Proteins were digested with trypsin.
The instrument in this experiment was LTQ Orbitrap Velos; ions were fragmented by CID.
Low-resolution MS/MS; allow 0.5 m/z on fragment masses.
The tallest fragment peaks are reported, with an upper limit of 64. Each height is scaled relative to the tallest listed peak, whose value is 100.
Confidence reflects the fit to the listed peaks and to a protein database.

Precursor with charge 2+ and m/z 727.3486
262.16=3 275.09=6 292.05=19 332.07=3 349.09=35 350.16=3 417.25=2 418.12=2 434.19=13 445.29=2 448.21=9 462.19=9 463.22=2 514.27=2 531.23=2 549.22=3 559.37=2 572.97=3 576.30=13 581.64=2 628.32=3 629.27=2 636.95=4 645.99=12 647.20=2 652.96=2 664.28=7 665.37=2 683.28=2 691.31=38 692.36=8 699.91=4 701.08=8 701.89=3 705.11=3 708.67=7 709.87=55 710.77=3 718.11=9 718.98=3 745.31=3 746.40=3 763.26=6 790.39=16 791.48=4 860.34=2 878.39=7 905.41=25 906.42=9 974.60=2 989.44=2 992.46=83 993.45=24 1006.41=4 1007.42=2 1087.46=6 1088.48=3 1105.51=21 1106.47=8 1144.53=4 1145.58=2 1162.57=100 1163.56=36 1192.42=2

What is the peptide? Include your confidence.
YQGLSDVDQVSSR (99%)

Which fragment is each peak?
y2 at 262.16, b2-17 at 275.09, b2 at 292.05, b3-17 at 332.07, b3 or y3 at 349.09, a4 at 434.19, b4-17 at 445.29, y4 at 448.21, b4 at 462.19, b4 M+1 at 463.22, b5-18 at 531.23, b5 at 549.22, y5 at 576.30, y12^2 at 645.99, b6 at 664.28, b6 M+1 at 665.37, y6 at 691.31, y6 M+1 at 692.36, prec-18^2 at 718.11, b7-18 at 745.31, b7 at 763.26, y7 at 790.39, y7 M+1 at 791.48, b8-18 at 860.34, b8 at 878.39, y8 at 905.41, y8 M+1 at 906.42, b9-17 at 989.44, y9 at 992.46, y9 M+1 at 993.45, b9 at 1006.41, b9 M+1 at 1007.42, y10 or b10 at 1105.51, y11-18 at 1144.53, y11 at 1162.57, y11 M+1 at 1163.56, b11 at 1192.42